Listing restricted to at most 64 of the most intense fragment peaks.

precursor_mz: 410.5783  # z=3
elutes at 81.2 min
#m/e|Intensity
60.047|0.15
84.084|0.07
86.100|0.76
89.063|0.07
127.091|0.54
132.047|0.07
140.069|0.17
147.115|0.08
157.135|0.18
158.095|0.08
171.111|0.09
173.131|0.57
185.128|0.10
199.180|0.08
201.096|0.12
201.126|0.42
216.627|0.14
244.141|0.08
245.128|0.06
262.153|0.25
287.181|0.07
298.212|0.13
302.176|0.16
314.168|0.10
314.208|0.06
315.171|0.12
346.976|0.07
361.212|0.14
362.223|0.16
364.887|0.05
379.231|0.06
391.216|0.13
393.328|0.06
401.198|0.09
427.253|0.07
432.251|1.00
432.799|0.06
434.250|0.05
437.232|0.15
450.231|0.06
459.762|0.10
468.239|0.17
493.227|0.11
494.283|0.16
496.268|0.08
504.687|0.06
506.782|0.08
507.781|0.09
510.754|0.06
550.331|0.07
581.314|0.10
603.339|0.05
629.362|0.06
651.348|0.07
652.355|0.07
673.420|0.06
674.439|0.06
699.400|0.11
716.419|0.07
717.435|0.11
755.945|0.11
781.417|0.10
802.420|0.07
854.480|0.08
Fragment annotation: 432.25: y4 | 173.13: a2 | 201.13: b2 | 262.15: y2 | 302.18: y5++ | 298.21: int LIA | 314.17: int IAE | 158.10: y1-NH3 | 496.27: b5-H2O | 244.14: y2-H2O | 427.25: int LIAE | 245.13: y2-NH3 | 314.21: b3
Putative peptide: SLIAELK(+43.01)AVSR [fairly confident, 90%]
Modifications: carbamylation on K7
Molecular formula: C53H96N16O17
Precursor error: -0.7 ppm
Matched intensity: 34%
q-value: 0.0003
Protein: Large ribosomal subunit protein eL18 (rpl18A, I3R8A5)
Protein positions: 10-20
Neutral mass: 1228.713 Da

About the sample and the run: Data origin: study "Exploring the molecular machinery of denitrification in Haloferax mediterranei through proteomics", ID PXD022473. Biological source: Haloferax mediterranei ATCC 33500. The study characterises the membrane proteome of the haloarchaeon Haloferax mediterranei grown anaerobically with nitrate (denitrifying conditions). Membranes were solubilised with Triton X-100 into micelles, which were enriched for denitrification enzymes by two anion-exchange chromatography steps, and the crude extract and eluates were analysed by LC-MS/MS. Experimental condition: strain: R-4 (ATCC 33500); material: membrane fraction (detergent micelles); genotype: wild type; treatment: anaerobic with 50 mM nitrate (denitrifying); time: 6 days anaerobic incubation; medium: 20% salt water with 0.5% yeast extract; extract: Triton X-100 solubilised membrane proteins; method: reversed-phase peptide LC, positive ESI QTOF, Auto MS/MS. The peptides come from proteins digested with trypsin. Fragmentation method: CID.